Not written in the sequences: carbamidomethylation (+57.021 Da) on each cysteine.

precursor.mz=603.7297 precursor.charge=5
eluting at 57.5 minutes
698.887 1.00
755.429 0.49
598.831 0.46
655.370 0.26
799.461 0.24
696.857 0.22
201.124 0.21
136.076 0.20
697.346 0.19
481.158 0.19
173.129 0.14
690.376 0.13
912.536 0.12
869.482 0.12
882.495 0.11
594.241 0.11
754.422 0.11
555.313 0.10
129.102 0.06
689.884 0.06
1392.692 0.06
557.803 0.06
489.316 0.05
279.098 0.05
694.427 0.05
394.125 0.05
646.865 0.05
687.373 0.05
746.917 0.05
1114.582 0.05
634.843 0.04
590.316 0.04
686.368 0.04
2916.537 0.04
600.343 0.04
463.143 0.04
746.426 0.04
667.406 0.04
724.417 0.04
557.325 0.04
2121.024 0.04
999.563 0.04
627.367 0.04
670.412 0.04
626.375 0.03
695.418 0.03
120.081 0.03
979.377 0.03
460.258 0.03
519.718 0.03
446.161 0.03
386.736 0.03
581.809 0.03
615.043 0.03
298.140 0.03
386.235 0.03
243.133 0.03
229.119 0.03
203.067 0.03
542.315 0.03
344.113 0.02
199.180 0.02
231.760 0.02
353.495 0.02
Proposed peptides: {"LEKLDSLLSDYDILSLSNIQQHSVRK": "confident, 99%"}
Modifications: none | Molecular formula: C132H220N36O44 | Calculated mass: 3013.6084 Da | Precursor mass error: +1.2 ppm | Share of listed intensity explained: 80% | Cleavages seen: 17 of 25 | From protein: Disintegrin and metalloproteinase domain-containing protein 17 (ADAM17, P78536) | Protein positions: 32-57 | Order taken from the database: L1-E2, K3-S6, N18-I19, S23-K26
Peak annotations:
y1-H2O	129.102
immonium Y	136.076
SL-CO internal	173.129
SL internal	201.124
DS internal	203.067
LD internal	229.119
b2	243.133
DY internal	279.098
DYD internal	394.125
SDYD internal	481.158
y4	489.316
y9++	555.313
b10++	557.803
y10-NH3++	590.316
y10++	598.831
y5	626.375
y11-NH3++	646.865
y11++	655.370
b6	686.368
y12-H2O++	689.884
y12-NH3++	690.376
b12++	696.857
y12++	698.887
y13-H2O++	746.426
y13-NH3++	746.917
y6	754.422
y13++	755.429
b7	799.461
y15++	869.482
y7	882.495
b8	912.536
b9	999.563
b10	1114.582
b12	1392.692

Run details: The sample comes from Homo sapiens. Proteins were cut into peptides with trypsin. Fragmentation was done with HCD.